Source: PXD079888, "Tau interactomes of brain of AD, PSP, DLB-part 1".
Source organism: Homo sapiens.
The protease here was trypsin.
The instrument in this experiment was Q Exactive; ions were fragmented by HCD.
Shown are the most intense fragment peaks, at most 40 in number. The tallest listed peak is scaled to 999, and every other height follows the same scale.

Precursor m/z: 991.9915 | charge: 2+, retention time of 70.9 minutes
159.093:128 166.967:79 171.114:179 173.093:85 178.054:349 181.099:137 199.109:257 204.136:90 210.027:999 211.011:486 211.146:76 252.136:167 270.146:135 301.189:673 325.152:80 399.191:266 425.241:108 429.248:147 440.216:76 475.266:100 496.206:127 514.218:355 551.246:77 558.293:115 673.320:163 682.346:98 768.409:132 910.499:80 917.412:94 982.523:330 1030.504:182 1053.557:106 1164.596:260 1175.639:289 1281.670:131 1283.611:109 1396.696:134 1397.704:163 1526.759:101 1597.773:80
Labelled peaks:
y2 204.136
y3 301.189
y5 429.248
y6 558.293
y7 673.320
y10 982.523
y11 1053.557
y13 1281.670
y14 1396.696
y12-18 1164.596
b5-18 440.216
int(PTA-18) 252.136
int(PTA) 270.146
int(PTAE) 399.191
int(PLVD) 425.241
int(PTAED) 514.218
y14 13C 1397.704
Candidate sequences:
1. STPTAEDVT[+27.9949]APLVDEGAPGK [40%]
2. something else [60%]
Measured neutral mass: 1981.968 Da